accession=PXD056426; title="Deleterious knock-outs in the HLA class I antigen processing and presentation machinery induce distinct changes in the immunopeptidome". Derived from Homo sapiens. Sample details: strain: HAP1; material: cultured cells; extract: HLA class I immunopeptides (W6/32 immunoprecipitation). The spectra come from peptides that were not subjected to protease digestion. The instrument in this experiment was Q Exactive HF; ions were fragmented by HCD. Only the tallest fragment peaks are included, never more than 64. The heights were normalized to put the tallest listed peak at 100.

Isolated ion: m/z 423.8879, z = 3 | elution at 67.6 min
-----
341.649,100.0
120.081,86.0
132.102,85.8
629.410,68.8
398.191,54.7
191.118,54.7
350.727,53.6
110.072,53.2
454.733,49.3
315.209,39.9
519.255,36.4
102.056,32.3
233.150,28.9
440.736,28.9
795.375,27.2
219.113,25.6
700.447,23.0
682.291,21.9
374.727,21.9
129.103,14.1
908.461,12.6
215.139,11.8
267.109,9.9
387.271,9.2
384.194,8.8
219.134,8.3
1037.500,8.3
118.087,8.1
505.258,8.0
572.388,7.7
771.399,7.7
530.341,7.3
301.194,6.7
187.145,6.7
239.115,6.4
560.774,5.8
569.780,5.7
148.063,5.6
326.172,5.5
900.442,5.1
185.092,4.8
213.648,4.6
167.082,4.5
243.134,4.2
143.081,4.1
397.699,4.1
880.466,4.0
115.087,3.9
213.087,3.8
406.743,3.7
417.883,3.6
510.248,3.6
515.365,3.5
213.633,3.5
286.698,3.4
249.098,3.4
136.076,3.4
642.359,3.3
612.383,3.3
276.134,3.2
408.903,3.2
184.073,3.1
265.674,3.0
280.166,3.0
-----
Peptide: HESRGDILETL (99%)
Modifications: none
Formula: C53H88N16O20
Calculated mass: 1268.6361 Da
Precursor mass error: +4.6 ppm
Intensity explained: 49%
Bond coverage: 7 of 10
Source protein: Mitotic deacetylase-associated SANT domain protein (MIDEAS, Q6PJG2)
Location: 796-806
Protein's organism: Homo sapiens
Neutral mass: 1268.642 Da
Fragment assignments:
  102.06 immonium E
  110.07 immonium H
  132.10 y1
  215.14 y2-H2O
  233.15 y2
  239.12 a2
  243.13 int LE
  249.10 b2-H2O
  267.11 b2
  341.65 b6 2+
  398.19 b7 2+
  417.88 precursor-H2O 3+
  454.73 b8 2+
  510.25 b4
  519.26 b9 2+
  560.77 b10-H2O 2+
  569.78 b10 2+
  682.29 b6
  795.38 b7
  880.47 a8
  908.46 b8
  1037.50 b9